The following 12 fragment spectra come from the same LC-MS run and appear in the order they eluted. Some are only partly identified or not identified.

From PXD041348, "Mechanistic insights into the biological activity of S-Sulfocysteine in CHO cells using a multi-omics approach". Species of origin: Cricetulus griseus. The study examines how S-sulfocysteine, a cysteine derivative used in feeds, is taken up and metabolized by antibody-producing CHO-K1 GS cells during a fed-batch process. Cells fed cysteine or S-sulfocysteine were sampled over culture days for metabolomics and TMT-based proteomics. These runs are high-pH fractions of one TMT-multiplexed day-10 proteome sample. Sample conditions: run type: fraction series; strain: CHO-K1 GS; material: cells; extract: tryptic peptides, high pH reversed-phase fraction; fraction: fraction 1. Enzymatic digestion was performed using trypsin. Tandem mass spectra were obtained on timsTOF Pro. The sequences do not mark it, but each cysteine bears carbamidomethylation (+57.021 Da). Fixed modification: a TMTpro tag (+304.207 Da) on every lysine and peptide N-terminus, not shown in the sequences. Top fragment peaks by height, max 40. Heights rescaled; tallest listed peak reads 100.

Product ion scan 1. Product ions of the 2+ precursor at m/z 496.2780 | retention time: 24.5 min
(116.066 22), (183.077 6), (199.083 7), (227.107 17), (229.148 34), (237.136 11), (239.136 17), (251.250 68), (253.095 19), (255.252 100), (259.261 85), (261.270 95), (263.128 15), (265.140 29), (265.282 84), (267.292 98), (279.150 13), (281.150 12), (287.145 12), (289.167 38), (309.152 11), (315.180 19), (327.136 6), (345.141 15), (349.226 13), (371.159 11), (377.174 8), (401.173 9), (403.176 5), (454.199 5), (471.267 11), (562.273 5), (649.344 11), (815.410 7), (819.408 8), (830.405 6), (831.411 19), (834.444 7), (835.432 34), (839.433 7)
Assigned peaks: 471.27 (y5), 649.34 (b4)
Best hit: SEAGAPR (0.50)

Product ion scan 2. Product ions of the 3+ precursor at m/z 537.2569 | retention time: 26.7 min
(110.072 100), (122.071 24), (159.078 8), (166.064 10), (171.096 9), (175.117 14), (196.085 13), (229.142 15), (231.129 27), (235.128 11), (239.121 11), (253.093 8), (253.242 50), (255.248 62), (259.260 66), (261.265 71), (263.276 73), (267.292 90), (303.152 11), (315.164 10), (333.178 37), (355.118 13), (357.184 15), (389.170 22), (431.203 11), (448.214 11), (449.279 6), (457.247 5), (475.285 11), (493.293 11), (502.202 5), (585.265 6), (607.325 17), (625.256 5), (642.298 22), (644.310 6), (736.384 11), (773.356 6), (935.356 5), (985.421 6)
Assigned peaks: 175.12 (y1), 448.21 (y4), 585.27 (y5), 642.30 (y6), 493.29 (b2), 607.33 (b3), 736.38 (b4), 985.42 (y9-18), 475.29 (b2-18), 110.07 (imm(H))
Best hit: STNETMGHSADR (0.90)
Formula: C57[13C]7H105N19[15N]2O25S | Peptide ends: one end was not made by the enzyme | Residues the ladder does not order: S1-T2, T5-M6, S9-D11

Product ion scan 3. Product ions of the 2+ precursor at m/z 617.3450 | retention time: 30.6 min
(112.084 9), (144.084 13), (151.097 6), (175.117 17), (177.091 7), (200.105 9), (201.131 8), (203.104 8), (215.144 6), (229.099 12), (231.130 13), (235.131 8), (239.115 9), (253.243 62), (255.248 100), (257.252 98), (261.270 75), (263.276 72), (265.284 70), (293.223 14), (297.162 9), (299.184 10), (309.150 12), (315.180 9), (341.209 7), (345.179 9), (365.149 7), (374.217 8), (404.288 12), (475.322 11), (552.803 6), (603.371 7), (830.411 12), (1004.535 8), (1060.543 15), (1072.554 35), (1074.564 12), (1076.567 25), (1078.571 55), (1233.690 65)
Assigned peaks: 175.12 (y1), 374.22 (y3), 830.41 (y7), 404.29 (b1), 475.32 (b2), 603.37 (b3), 1233.69 (prec)
Best hit: VAQQEAQR (0.60)

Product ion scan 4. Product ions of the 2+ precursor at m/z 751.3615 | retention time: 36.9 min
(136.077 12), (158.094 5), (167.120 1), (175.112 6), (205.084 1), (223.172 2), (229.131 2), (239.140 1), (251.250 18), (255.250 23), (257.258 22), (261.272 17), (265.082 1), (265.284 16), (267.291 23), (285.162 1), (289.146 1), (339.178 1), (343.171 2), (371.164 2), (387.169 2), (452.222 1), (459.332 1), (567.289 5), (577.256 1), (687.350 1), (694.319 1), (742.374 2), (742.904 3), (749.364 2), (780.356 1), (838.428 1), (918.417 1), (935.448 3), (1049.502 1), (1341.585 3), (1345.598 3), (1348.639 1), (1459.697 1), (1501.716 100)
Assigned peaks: 567.29 (y5), 749.36 (b4), 935.45 (b6), 158.09 (y1-17), 918.42 (b6-17), 1501.72 (prec), 136.08 (imm(Y))
Best hit: NESNADTYAGR (0.55)

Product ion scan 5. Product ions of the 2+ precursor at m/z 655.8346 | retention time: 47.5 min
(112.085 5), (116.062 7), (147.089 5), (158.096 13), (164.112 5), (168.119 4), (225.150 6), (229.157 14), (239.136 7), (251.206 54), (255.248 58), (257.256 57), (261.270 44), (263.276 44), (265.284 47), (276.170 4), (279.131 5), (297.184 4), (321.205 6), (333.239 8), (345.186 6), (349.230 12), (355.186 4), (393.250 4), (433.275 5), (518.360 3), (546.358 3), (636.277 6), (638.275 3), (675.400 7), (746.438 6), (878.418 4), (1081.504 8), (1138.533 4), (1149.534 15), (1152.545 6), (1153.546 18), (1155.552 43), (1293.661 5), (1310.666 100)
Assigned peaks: 276.17 (y2), 636.28 (y5), 433.28 (b1), 546.36 (b2), 675.40 (b3), 746.44 (b4), 518.36 (a2), 1310.67 (prec)
Best hit: QLEACETR (0.75)

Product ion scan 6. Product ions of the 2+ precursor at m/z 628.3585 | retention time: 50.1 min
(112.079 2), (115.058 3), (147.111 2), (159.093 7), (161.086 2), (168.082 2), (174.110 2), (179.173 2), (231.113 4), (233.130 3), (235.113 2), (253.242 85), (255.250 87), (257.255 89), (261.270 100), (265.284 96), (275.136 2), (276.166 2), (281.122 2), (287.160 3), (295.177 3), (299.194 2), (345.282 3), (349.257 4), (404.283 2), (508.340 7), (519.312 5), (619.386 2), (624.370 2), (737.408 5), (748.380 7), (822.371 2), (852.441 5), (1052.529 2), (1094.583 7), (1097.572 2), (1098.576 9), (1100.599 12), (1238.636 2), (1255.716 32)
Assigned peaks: 508.34 (y2), 737.41 (y5), 852.44 (y6), 404.28 (b1), 519.31 (b2), 748.38 (b5), 1255.72 (prec)
Best hit: VDDGGGK (0.30)

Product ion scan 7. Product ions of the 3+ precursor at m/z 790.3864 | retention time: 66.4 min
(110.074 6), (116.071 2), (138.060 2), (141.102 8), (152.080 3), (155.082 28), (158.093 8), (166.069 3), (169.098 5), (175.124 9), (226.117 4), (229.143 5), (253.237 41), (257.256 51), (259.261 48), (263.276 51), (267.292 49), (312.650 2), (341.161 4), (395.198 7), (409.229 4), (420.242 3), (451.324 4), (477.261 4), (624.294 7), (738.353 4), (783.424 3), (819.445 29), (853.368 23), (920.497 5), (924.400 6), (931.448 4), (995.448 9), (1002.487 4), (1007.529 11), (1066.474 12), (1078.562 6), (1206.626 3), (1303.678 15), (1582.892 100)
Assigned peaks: 409.23 (y3), 819.45 (y7), 920.50 (y8), 1007.53 (y9), 1078.56 (y10), 1206.63 (y12), 1303.68 (y13), 420.24 (b1), 477.26 (b2), 624.29 (b3), 738.35 (b5), 853.37 (b6), 924.40 (b7), 995.45 (b8), 1066.47 (b9), 158.09 (y1-17), 931.45 (b8-64), 1002.49 (b9-64), 226.12 (internal APG), 110.07 (imm(H))
Best hit: DGM[Oxidation]GGDAAAPGAASTPAELPHR (0.99)
Formula: C92[13C]7H158N28[15N]2O35S | Peptide ends: one end was not made by the enzyme | Residues the ladder does not order: G11-A12, P16-L19, P20-R22

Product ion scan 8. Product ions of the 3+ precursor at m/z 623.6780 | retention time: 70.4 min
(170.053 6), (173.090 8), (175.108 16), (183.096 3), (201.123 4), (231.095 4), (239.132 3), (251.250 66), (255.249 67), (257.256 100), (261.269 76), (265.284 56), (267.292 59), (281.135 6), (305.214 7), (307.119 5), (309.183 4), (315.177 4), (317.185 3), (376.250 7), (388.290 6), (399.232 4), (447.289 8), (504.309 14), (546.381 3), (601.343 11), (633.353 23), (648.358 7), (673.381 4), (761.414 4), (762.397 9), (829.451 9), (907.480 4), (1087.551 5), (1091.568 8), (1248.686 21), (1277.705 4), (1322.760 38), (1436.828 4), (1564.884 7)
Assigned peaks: 376.25 (b1), 447.29 (b2), 504.31 (b3), 633.35 (b4), 761.41 (b5), 1322.76 (b7), 1564.88 (b9), 305.21 (whole tag)
Best hit: AAGEQEKLEATN (0.85)
Formula: C67[13C]14H135N17[15N]4O28 | Peptide ends: one end was not made by the enzyme | Residues the ladder does not order: E6-K7, L8-E9, A10-N12

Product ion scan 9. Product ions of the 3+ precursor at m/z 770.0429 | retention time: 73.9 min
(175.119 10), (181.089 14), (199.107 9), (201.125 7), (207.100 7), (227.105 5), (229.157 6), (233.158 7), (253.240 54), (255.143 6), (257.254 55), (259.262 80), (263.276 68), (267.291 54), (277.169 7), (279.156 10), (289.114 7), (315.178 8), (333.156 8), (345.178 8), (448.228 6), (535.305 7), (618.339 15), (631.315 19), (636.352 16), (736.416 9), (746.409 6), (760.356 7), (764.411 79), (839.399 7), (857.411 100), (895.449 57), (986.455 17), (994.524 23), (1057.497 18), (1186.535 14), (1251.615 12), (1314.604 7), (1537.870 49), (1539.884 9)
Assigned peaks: 175.12 (y1), 631.32 (y6), 760.36 (y7), 857.41 (y8), 986.46 (y9), 1057.50 (y10), 1186.54 (y11), 1314.60 (y12), 535.31 (b2), 636.35 (b3), 764.41 (b4), 895.45 (b5), 994.52 (b6), 1251.62 (b8), 255.14 (y2-17), 839.40 (y8-18), 618.34 (b3-18), 736.42 (a4), 199.11 (internal EP-28), 227.11 (internal EP)
Best hit: ETTQMVQEAEPESGSQPR (0.99)
Formula: C88[13C]7H155N25[15N]2O37S | Residues the ladder does not order: E1-T2, S13-P17

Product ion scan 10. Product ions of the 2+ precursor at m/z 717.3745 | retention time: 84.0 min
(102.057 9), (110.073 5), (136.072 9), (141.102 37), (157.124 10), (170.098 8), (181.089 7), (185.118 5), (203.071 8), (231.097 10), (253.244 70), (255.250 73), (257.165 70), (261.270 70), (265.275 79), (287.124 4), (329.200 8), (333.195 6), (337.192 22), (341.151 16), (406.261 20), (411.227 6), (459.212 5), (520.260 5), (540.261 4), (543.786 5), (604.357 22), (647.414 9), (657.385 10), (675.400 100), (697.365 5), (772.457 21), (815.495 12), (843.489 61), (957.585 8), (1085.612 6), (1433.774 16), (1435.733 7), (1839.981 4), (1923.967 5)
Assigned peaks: 406.26 (b1), 604.36 (b3), 675.40 (b4), 772.46 (b5), 843.49 (b6), 1085.61 (b8), 657.39 (b4-18), 815.50 (a6)
Best hit: TPTAPALEESN (0.99)
Formula: C55[13C]7H101N13[15N]2O23 | Peptide ends: one end was not made by the enzyme | Residues the ladder does not order: P2-T3, L7-E8, E9-N11

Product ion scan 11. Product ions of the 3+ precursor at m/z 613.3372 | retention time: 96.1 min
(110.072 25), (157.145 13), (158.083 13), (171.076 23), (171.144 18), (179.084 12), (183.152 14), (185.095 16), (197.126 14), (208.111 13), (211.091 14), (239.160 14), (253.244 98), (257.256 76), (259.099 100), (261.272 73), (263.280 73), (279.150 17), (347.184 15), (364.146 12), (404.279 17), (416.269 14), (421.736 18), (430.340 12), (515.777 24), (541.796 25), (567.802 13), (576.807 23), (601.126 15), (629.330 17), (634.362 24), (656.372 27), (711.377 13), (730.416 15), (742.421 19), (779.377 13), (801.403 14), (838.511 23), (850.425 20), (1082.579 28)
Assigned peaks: none
Best hit: no reliable match

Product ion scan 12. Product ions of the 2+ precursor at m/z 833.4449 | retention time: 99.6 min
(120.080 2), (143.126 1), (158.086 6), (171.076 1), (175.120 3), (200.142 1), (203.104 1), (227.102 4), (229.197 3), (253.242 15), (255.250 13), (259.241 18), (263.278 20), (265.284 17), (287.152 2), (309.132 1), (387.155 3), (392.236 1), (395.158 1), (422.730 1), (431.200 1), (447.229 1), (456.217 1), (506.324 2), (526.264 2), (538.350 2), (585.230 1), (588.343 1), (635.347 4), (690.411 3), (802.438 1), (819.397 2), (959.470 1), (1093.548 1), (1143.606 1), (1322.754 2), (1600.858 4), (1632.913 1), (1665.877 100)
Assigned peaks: 175.12 (y1), 635.35 (y5), 690.41 (b4), 1665.88 (prec), 120.08 (imm(F))
Best hit: SAQVPEDELFAR (0.50)